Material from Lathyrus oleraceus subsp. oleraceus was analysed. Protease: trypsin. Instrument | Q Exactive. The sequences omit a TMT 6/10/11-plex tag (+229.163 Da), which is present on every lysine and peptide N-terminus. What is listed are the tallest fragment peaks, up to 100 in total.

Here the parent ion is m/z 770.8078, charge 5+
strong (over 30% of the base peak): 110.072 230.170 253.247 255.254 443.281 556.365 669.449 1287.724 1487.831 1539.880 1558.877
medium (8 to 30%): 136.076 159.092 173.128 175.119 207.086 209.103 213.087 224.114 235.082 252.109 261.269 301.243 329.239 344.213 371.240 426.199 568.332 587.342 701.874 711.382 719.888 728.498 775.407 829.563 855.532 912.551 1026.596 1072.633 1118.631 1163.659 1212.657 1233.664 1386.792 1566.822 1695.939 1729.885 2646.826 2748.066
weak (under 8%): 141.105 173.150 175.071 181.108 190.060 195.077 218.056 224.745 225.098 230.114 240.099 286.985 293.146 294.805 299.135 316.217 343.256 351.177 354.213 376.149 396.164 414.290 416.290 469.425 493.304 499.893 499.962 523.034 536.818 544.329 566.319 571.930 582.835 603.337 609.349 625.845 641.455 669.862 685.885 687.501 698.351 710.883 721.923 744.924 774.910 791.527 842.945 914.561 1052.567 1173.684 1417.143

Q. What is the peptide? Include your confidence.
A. NVIIWGNHSSTQYPDVNHATVNTSAGEKPVR
Chance of being right: 99%

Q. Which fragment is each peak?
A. 175.119: y1; 371.240: y3; 728.498: y4; 914.561: y6; 493.304: y7 2+; 1072.633: y8; 536.818: y8 2+; 1173.684: y9; 587.342: y9 2+; 1287.724: y10; 1386.792: y11; 1487.831: y12; 1558.877: y13; 1695.939: y14; 344.213: b1; 443.281: b2; 556.365: b3; 669.449: b4; 855.532: b5; 912.551: b6; 1026.596: b7; 1163.659: b8; 625.845: b9 2+; 719.888: b11 2+; 1566.822: b12; 1729.885: b13; 354.213: y3-NH3; 1233.664: b9-NH3; 710.883: b11-H2O 2+; 774.910: b12-H2O 2+; 775.407: b12-NH3 2+; 316.217: a1; 641.455: a4; 175.071: int(SS); 181.108: int(HA-CO); 207.086: int(HS-H2O); 209.103: int(HA); 213.087: int(PD); 224.114: int(NH-CO); 225.098: int(HS); 230.114: int(TQ); 252.109: int(NH); 351.177: int(VNH); 376.149: int(YPD); 396.164: int(GNHS); 426.199: int(PDVN); 544.329: int(GEK); 110.072: Imm-H; 136.076: Imm-Y; 159.092: Imm-W; 230.170: tag ion

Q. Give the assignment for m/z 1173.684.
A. Identity of m/z 1173.684: y9 - the last 9 residues (TSAGEKPVR), charge 1+.

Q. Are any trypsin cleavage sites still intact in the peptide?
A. No, none.

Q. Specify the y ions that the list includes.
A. y1, y3, y4, y6, y7, y8, y9, y10, y11, y12, y13 and y14.